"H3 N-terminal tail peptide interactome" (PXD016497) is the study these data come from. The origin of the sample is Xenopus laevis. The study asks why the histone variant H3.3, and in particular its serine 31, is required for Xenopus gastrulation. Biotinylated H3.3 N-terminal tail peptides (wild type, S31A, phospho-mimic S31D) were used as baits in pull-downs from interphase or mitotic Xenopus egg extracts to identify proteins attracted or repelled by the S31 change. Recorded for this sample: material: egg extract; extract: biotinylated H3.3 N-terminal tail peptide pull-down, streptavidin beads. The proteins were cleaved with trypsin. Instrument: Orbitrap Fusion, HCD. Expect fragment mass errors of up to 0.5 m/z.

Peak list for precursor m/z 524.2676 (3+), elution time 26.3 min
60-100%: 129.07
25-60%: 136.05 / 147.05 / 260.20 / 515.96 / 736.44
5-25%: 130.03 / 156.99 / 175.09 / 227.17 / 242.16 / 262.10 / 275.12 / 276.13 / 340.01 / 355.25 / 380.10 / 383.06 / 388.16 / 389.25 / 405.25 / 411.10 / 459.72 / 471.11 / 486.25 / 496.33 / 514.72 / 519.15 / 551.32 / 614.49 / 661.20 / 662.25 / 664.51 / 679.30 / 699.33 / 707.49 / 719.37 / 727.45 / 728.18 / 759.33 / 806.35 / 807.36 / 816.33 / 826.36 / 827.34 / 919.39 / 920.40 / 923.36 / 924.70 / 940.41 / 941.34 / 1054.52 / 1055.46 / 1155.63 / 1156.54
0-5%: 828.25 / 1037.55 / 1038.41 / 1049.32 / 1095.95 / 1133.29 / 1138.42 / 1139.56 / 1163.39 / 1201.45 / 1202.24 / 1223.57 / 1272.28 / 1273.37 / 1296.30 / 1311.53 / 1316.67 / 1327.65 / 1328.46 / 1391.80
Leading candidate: VGSGDTNNFQYLKK
Conf.: 99%
PTMs: none
Theoretical neutral mass: 1569.7787 Da
Share of listed intensity explained: 43%
Bond coverage: 12 of 13
Source protein: N-acetylneuraminate-9-phosphate synthase (nans.S, Q6IRP2)
Protein positions: 132-145
Measured neutral mass: 1569.781 Da
Residues the ladder does not order: G4-D5
Matched peaks: 129.07: a2 or y1-H2O, 136.05: imm Y, 147.05: y1, 156.99: b2, 275.12: y2, 388.16: y3, 471.11: y7++, 551.32: y4, 664.51: y11++, 679.30: y5, 727.45: y13-H2O++, 736.44: y13++, 826.36: y6, 923.36: y7-NH3, 940.41: y7, 1037.55: y8-NH3, 1038.41: y8-NH3 13C, 1054.52: y8, 1055.46: y8 13C, 1138.42: y9-NH3, 1139.56: y9-NH3 13C, 1155.63: y9, 1156.54: y9 13C, 1327.65: y11, 1328.46: y11 13C